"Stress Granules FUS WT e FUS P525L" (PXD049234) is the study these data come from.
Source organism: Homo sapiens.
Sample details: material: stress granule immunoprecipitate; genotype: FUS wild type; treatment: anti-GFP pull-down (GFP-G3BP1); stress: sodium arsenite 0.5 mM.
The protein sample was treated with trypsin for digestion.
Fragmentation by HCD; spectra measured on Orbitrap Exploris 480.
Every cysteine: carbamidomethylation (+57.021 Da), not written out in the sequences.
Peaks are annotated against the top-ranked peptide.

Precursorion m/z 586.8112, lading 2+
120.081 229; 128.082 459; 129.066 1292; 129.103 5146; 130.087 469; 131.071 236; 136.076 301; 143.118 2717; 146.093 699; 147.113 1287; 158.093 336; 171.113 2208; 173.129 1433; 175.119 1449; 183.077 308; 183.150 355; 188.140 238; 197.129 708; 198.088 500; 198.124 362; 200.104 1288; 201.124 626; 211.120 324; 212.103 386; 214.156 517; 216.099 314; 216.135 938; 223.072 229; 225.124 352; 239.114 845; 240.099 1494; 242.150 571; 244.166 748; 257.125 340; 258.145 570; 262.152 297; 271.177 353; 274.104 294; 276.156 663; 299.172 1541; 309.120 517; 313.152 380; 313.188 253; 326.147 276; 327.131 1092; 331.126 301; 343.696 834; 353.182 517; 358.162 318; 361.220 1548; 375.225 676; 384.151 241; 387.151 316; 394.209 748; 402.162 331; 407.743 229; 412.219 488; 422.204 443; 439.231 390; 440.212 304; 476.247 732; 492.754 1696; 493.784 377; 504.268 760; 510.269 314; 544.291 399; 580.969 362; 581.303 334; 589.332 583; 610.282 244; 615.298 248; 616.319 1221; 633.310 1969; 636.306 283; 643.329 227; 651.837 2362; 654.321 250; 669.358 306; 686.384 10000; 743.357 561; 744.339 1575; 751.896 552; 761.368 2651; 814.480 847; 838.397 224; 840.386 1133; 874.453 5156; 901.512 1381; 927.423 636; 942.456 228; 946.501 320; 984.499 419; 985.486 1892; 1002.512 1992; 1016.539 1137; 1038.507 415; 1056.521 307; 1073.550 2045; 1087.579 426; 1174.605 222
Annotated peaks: y1-H2O = 129.10, y1-NH3 = 130.09, a2 = 143.12, y1 = 147.11, b2 = 171.11, y2-H2O = 258.15, a3 = 271.18, y2 = 276.16, b3 = 299.17, int. AQL = 313.19, int. EEV = 358.16, y3 = 375.23, int. QEE = 387.15, y8-H2O(2+) = 492.75, y4 = 504.27, y5-H2O = 615.30, y5 = 633.31, b6 = 669.36, y6-H2O = 743.36, y6-NH3 = 744.34, y6 = 761.37, y7 = 874.45, y8-H2O = 984.50, y8-NH3 = 985.49, y8 = 1002.51, y9-NH3 = 1056.52, y9 = 1073.55
What it could be:
* VAQLQEEVEK (0.99)
Chemical formula: C50H85N13O19 | Precursor error: -0.5 ppm | Share of listed intensity explained: 42% | Cleavages seen: 9 of 9 | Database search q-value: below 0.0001 | Protein: Pericentrin (PCNT, O95613) | Position in protein: 1578-1587 | Measured neutral mass: 1171.608 Da | Order not shown by the fragments: none
Another precursor seems to contribute: QQSIAGSADSKPIDVSR, 3+, precursor 586.97. Ions: y1 = 175.12, b2 = 257.13, y2 = 262.15, y3 = 361.22, y4 = 476.25, y5 = 589.33, y6 = 686.38, y7 = 814.48, y8 = 901.51, y9 = 1016.54, y10 = 1087.58, y11 = 1174.61